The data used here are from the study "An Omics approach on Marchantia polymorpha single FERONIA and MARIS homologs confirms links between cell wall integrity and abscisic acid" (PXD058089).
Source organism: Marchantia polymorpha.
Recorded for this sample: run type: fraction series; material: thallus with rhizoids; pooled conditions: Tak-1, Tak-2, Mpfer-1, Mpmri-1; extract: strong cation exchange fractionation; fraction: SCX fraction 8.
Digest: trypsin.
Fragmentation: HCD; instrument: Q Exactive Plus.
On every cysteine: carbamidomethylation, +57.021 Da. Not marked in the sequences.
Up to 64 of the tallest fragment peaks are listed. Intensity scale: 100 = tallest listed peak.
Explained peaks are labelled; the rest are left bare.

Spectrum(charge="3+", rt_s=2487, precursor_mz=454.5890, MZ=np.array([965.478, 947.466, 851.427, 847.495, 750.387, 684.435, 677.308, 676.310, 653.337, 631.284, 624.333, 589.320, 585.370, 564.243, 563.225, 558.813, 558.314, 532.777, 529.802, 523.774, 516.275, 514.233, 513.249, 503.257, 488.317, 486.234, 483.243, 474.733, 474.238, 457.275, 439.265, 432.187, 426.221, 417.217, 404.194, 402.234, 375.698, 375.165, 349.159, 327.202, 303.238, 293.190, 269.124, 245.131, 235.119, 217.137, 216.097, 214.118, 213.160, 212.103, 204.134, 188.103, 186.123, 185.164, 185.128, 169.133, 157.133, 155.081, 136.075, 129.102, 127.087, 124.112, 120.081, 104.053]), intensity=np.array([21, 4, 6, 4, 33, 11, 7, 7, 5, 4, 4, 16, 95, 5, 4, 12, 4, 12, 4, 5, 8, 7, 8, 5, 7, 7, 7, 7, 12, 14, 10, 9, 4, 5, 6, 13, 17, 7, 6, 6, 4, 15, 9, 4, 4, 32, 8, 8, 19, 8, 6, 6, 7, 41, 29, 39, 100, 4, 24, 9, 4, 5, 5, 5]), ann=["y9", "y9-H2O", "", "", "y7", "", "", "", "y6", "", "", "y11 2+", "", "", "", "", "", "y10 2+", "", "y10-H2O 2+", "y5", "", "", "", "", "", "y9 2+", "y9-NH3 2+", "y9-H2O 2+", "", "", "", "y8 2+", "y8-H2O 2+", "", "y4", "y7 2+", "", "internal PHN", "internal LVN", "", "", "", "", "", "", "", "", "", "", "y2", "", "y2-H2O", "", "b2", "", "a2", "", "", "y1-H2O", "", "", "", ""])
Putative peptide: AILVNTPHNPTGK
Reliability: near certain, 99%
Other possibilities: -
Modified residues: none; Precursor error: -0.8 ppm; Protein: Aminotransferase class I/classII large domain-containing protein (AXG93_3253s1180, A0A176WRZ8); Residues: 253-265; Neutral mass: 1360.745 Da; Order not fixed by the main ion series: A1-I2, P10-T11, G12-K13